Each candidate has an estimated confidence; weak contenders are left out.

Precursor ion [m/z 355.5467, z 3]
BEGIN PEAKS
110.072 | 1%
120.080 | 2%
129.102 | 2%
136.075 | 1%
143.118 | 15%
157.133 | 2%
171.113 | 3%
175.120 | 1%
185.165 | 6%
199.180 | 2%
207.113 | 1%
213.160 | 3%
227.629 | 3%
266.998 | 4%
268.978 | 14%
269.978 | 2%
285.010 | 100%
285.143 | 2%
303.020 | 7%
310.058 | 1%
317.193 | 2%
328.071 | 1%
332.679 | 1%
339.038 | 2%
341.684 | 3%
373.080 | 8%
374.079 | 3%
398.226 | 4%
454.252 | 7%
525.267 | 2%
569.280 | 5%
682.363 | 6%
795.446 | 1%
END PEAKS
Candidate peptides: {"GIVLLDHAAR": "high, 99%"}
Share of listed intensity explained: 25%
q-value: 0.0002
Precursor neutral mass: 1063.618 Da
Order taken from the database: G1-I2
Marked peaks: imm. H = 110.072; a2 = 143.118; b2 = 171.113; y1 = 175.120; y4^2+ = 227.629; y5^2+ = 285.143; y3 = 317.193; y6-18^2+ = 332.679; y6^2+ = 341.684; y7^2+ = 398.226; y4 = 454.252; y5 = 569.280; y6 = 682.363; y7 = 795.446

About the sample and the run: Protease used: trypsin. Run on Q Exactive, fragmented with HCD.